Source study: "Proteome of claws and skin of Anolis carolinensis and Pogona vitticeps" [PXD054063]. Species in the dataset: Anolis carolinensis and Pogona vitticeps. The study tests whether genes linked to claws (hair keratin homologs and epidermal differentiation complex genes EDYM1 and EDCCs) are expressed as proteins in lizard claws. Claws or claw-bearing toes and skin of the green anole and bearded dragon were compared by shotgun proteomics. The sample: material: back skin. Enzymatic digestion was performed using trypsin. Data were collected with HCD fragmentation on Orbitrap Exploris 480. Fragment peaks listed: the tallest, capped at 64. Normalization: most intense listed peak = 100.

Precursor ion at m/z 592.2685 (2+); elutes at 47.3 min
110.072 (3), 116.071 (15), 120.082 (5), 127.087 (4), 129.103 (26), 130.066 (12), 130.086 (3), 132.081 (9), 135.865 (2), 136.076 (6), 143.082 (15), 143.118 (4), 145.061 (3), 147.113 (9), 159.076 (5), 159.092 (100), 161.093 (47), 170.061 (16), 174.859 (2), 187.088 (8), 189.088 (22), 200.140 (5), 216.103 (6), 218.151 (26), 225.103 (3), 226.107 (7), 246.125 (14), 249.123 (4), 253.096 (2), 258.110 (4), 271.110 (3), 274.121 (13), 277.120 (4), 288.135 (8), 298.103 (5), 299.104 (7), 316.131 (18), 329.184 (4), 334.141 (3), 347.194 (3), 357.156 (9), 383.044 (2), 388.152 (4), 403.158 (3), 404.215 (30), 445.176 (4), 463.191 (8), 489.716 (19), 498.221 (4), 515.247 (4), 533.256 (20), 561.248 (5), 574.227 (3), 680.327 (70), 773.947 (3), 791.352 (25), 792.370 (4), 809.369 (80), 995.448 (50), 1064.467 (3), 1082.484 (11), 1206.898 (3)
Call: TSWEFEGEAK
Conf.: 0.99
Modified residues: none; Elemental formula: C53H74N12O19; Precursor error: +2.6 ppm; Explained intensity: 78%; Backbone bonds with an ion: 9 of 9; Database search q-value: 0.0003; Protein match: Titin (TTN, A0ABM5EUM0); Protein positions: 17918-17927; Protein's organism: Pogona vitticeps; Order not fixed by the main ion series: none
What each peak is: immonium W = 159.092, y(7) = 809.369, y(6) = 680.327, y(8) = 995.448, a(2) = 161.093, y(4) = 404.215, y(2) = 218.151, y(1)-H2O = 129.103, y(7)-H2O = 791.352, b(2) = 189.088, y(5) = 533.256, y(8)-NH3++ = 489.716, int. WE = 316.131, int. SW-CO = 246.125, int. SW = 274.121, y(9) = 1082.484, b(3)-H2O = 357.156, y(1) = 147.113, int. WE-CO = 288.135, immonium F = 120.082, y(2)-H2O = 200.140, int. EF = 277.120, y(5)-H2O = 515.247, int. GEA = 258.110, int. EF-CO = 249.123, y(3)-H2O = 329.184, int. FEG = 334.141, y(1)-NH3 = 130.086, y(9)-H2O = 1064.467, y(3) = 347.194